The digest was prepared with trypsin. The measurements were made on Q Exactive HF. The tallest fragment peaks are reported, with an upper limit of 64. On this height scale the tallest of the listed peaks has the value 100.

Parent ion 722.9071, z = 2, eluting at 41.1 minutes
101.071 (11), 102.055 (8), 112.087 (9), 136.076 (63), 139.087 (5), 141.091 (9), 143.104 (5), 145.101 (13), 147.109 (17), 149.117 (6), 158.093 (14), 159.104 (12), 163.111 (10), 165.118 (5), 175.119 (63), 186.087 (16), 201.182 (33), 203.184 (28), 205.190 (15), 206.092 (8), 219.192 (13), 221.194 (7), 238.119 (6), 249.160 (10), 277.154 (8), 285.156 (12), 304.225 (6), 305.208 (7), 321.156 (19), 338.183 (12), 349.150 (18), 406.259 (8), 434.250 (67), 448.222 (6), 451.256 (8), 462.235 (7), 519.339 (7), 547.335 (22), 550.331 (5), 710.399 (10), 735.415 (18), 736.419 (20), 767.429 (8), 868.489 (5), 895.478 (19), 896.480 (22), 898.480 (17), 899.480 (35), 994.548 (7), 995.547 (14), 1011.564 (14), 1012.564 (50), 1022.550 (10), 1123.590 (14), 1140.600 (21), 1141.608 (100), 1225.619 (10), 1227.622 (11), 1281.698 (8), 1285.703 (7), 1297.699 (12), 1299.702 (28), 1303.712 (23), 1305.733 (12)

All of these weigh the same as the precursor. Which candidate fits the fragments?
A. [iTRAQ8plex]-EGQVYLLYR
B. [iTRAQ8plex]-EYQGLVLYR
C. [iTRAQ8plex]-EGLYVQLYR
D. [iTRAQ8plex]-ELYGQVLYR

[iTRAQ8plex]-ELYGQVLYR, labeled D. Count the b and y ions that match: 5 for A, 7 for B, 6 for C and 12 for D.

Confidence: 99%
Fragment ions:
mz,ion
434.250,b1
175.119,y1
136.076,Y immonium
547.335,b2
321.156,y2-17
895.478,b5
349.150,internal-YGQ
735.415,y6
898.480,y7
1011.564,y8
158.093,y1-17
285.156,internal-GQV
338.183,y2
101.071,Q immonium
710.399,b3
112.087,R-17 immonium
102.055,E immonium
406.259,a1
767.429,b4
462.235,internal-LYGQ
994.548,b6
519.339,a2
550.331,y4